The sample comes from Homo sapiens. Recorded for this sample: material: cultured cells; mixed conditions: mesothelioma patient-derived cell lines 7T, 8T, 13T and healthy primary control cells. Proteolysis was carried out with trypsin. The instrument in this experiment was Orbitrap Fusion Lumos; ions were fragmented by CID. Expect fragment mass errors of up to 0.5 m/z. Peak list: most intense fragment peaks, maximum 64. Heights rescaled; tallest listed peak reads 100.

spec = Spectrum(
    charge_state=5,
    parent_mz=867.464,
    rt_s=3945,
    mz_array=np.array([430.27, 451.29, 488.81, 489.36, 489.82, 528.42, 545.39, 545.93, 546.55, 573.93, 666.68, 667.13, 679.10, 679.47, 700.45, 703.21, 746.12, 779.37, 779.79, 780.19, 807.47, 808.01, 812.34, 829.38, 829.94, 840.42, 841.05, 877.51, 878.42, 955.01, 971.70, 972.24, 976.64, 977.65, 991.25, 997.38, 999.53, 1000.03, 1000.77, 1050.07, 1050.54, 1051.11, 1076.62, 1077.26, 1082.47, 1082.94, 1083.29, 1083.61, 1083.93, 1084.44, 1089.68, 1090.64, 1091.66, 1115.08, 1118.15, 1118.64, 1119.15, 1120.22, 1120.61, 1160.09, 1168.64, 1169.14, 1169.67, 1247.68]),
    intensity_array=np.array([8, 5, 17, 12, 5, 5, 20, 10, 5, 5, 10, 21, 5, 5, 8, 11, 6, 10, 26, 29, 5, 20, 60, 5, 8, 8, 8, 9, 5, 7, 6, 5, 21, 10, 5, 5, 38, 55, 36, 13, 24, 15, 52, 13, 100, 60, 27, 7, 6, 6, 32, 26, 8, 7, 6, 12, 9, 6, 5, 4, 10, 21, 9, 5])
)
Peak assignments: 451.29 -> y1, 528.42 -> y4^2, 829.38 -> y9^2, 877.51 -> b6, 878.42 -> b6 iso1, 976.64 -> b7, 977.65 -> b7 iso1, 999.53 -> y13^2, 1050.07 -> y14^2 or y21^3, 1082.47 -> y22^3, 1089.68 -> b8, 1090.64 -> b8 iso1, 1118.15 -> b16^2, 1169.14 -> b17^2
Likeliest peptide: [+304.2071]-VTVDTGVIPASEEK[+304.2071]AETPTAAEDDNEGDK[+304.2071]K[+304.2071]
Assignment confidence: 90%
Modifications: a TMTpro tag on the N-terminus, a TMTpro tag on K14, a TMTpro tag on K29 and a TMTpro tag on K30
Calculated monoisotopic mass: 4332.2967 Da
Intensity explained: 29%
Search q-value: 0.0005
Precursor neutral mass: 4332.284 Da
Stretches of unproven order: V1-G6, P9-E16, P18-A21, E22-E26, G27-K29